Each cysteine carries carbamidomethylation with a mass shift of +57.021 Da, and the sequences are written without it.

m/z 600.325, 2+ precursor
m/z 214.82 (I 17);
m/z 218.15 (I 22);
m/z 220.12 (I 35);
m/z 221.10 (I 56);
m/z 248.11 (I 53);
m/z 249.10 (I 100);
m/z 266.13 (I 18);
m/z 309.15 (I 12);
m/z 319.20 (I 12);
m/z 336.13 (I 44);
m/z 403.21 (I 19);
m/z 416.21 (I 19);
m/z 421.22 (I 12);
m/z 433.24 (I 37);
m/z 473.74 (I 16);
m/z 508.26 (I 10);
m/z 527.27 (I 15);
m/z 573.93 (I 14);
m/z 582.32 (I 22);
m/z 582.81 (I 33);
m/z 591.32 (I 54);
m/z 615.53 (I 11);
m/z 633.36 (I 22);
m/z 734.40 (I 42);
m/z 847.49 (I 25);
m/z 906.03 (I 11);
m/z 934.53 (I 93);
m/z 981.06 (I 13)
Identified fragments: 218.15 is y2; 319.20 is y3; 433.24 is y4; 633.36 is y5; 734.40 is y6; 847.49 is y7; 934.53 is y8; 266.13 is b2; 527.27 is b9^2; 416.21 is y4-17; 248.11 is b2-18; 249.10 is b2-17; 336.13 is b3-17; 591.32 is precursor-18^2
Potential peptides: {"QHSITK(+72.02)NTAK": "90%"}
Elemental formula: C50H86N16O18 | Theoretical neutral mass: 1198.6306 Da | Explained intensity: 66% | Organism: Homo sapiens

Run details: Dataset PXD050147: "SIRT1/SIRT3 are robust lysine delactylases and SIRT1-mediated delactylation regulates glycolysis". The sample was prepared from Homo sapiens. Enzyme used for proteolysis: trypsin. Mass spectrometer: Q Exactive HF. Fragmentation method: HCD.